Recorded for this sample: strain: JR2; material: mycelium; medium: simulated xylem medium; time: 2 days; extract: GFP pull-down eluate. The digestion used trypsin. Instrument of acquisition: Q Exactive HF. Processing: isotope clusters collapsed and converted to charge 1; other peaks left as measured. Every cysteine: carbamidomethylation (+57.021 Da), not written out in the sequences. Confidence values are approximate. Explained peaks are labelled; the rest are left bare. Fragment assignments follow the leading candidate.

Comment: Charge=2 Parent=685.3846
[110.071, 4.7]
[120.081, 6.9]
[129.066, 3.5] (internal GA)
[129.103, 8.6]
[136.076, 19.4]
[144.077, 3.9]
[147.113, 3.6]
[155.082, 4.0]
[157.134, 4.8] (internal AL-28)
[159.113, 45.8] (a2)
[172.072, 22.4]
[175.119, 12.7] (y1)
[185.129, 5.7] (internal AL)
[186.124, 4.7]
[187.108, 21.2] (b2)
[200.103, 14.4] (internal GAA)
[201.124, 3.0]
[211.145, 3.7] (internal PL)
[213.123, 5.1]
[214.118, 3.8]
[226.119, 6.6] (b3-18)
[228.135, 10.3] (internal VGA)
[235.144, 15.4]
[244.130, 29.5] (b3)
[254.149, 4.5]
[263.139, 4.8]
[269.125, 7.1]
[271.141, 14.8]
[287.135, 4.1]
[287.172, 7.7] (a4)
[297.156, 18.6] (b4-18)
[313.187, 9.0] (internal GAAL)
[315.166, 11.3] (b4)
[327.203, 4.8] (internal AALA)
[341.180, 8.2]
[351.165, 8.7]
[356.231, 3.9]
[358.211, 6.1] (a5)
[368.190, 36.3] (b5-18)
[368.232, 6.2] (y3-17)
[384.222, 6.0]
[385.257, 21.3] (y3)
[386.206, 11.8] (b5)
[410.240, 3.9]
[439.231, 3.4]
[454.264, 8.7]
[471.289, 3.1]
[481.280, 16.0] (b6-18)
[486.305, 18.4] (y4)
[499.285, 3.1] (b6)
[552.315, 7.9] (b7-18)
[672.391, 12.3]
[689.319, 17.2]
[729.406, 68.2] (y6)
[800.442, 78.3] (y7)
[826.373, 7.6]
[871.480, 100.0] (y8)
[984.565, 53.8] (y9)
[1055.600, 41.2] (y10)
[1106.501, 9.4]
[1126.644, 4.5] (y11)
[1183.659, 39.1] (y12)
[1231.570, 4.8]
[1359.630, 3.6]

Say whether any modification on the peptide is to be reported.
None.

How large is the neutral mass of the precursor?
Applying (m/z − 1.00728) × 2 yields 1368.755 Da.

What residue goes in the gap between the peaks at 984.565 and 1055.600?
They sit 71.035 apart, and that matches alanine (A) (residue mass 71.037).

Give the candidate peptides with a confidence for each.
SVGAALAAGWTPLR, 99%

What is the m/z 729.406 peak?
What appears at m/z 729.406 is y6, namely the last 6 residues (GWTPLR), charge 1+.

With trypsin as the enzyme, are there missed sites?
None.